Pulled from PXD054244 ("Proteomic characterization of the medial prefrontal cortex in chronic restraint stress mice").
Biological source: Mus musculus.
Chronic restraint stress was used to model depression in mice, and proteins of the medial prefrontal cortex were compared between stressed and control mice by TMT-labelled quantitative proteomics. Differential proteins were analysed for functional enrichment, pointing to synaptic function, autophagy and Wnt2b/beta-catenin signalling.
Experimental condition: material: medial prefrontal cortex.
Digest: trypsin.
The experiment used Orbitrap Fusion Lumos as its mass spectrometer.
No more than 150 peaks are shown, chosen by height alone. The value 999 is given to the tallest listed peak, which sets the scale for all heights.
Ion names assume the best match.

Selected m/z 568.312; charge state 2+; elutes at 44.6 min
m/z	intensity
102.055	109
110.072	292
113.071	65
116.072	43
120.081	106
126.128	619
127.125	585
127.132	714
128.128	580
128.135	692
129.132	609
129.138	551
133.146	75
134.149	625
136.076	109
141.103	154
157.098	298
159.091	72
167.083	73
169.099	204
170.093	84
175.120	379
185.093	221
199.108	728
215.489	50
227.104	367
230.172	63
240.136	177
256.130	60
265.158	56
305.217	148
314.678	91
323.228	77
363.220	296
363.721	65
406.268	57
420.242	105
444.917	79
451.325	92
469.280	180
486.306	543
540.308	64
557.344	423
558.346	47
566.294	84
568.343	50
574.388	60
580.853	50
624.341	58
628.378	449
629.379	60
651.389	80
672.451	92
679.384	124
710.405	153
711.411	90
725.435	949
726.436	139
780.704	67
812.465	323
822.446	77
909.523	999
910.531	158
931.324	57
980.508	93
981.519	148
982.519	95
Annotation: 175.120 -> y1 | 486.306 -> y4 | 557.344 -> y5 | 628.378 -> y6 | 725.435 -> y7 | 363.220 -> y7(2+) | 812.465 -> y8 | 909.523 -> y9 | 227.104 -> b2 | 469.280 -> y4-NH3 | 199.108 -> a2 | 141.103 -> internal-PA-CO | 157.098 -> internal-PS-CO | 167.083 -> internal-PS-H2O | 169.099 -> internal-PA | 185.093 -> internal-PS | 240.136 -> internal-PAA | 256.130 -> internal-SPA | 102.055 -> immonium E | 363.721 -> y7(2+) 13C | 558.346 -> y5 13C | 629.379 -> y6 13C | 726.436 -> y7 13C | 910.531 -> y9 13C
Sequence: PEPSPAAPTLR
How sure: 0.99
Modifications: none; Formula: C50H82N14O16; Calculated monoisotopic mass: 1134.6033 Da; Explained intensity: 48%; Bonds covered: 7 of 10; From protein: Plectin (Plec, Q9QXS1); Neutral mass: 1134.609 Da; Order not fixed by the main ion series: P1-E2, P8-L10